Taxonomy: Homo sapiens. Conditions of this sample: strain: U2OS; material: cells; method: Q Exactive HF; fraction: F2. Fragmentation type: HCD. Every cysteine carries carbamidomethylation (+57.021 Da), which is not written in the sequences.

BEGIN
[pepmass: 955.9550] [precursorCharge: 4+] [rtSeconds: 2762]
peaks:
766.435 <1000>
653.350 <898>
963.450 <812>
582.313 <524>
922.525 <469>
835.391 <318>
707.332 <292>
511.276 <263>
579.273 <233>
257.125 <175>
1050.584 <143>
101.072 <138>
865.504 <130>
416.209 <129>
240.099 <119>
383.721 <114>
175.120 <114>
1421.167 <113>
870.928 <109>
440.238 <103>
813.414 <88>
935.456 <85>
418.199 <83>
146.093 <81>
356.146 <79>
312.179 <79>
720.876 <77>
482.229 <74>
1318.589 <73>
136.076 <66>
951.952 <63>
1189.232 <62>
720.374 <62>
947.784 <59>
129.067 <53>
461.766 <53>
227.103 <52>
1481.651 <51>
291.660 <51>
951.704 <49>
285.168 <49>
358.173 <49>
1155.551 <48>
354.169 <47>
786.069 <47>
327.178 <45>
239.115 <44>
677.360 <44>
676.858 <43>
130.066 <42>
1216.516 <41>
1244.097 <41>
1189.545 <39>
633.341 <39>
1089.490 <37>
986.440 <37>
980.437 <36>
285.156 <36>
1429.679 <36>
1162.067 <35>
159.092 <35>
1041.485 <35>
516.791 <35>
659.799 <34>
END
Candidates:
* [+43.0058]-HYKRQMYQQQPEEYKDWSSGSAQGVIAAAQHR, probability 90%
Theoretical neutral mass: 3819.7924 Da | Precursor error: -0.4 ppm | Share of listed intensity explained: 66% | Backbone bonds with an ion: 15 of 31 | Source protein: Transcription factor 20 (TCF20, Q9UGU0) | Residues: 1084-1115 | Protein's organism: Homo sapiens | Measured neutral mass: 3819.791 Da | Stretches of unproven order: H1-K15, G20-A22
Fragment ions: immonium Q at 101.072, immonium Y at 136.076, immonium W at 159.092, y1 at 175.120, internal PE at 227.103, internal QQ at 257.125, internal QGV at 285.156, internal RQ at 285.168, y5²⁺ at 291.660, y2 at 312.179, y6²⁺ at 327.178, internal PEE at 356.146, y7²⁺ at 383.721, internal RQM at 416.209, y3 at 440.238, y9²⁺ at 461.766, y4 at 511.276, internal RQMY at 579.273, y5 at 582.313, y13²⁺ at 633.341, y6 at 653.350, y14²⁺ at 676.858, y14²⁺ 13C at 677.360, y15²⁺ at 720.374, y15²⁺ 13C at 720.876, y7 at 766.435, y16²⁺ at 813.414, y8 at 865.504, y17²⁺ at 870.928, y9 at 922.525, p-NH3⁴⁺ at 951.704, p-NH3⁴⁺ 13C at 951.952, y10 at 1050.584, b16-H2O²⁺ at 1089.490